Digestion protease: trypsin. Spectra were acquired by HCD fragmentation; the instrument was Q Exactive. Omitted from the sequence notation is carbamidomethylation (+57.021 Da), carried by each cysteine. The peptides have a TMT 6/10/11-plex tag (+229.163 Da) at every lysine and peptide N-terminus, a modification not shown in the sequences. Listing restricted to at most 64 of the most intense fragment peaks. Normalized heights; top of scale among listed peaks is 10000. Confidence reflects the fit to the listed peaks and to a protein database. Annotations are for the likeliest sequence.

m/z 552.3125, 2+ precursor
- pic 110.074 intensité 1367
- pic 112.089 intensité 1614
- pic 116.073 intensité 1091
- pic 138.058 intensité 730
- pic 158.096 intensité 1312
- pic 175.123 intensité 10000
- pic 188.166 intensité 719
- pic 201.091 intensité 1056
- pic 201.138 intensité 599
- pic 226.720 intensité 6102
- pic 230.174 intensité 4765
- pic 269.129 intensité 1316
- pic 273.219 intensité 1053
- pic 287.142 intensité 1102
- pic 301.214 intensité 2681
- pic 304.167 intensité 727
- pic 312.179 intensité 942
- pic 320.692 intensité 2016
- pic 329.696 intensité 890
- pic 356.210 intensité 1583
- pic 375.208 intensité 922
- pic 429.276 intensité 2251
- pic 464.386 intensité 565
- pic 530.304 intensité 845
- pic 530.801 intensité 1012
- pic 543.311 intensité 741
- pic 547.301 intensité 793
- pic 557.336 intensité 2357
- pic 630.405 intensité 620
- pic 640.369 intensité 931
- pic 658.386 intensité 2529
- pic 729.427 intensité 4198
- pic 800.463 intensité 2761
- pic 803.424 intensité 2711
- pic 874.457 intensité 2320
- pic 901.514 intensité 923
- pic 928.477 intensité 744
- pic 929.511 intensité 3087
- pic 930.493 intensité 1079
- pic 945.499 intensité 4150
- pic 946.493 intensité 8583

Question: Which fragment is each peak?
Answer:
m/z 175.123: y1
m/z 304.167: y2
m/z 375.208: y3
m/z 547.301: y5
m/z 803.424: y7
m/z 301.214: b1
m/z 429.276: b2
m/z 557.336: b3
m/z 658.386: b4
m/z 729.427: b5
m/z 800.463: b6
m/z 929.511: b7
m/z 158.096: y1-NH3
m/z 287.142: y2-NH3
m/z 640.369: b4-H2O
m/z 273.219: a1
m/z 901.514: a7
m/z 543.311: precursor-H2O++
m/z 201.091: int AE
m/z 112.089: immonium R-NH3
m/z 230.174: whole tag

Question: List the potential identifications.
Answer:
  AQQTAAER (high)

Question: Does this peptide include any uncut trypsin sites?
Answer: Zero.

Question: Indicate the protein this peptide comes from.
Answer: Syntaxin-22 (SYP22, P93654), residues 117 to 124; it is shared, with other genes numbering 1.

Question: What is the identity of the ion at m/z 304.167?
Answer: m/z 304.167 corresponds to y2, i.e. the last 2 residues (ER), charge 1+.

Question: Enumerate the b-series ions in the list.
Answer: b1, b2, b3, b4, b5, b6 and b7.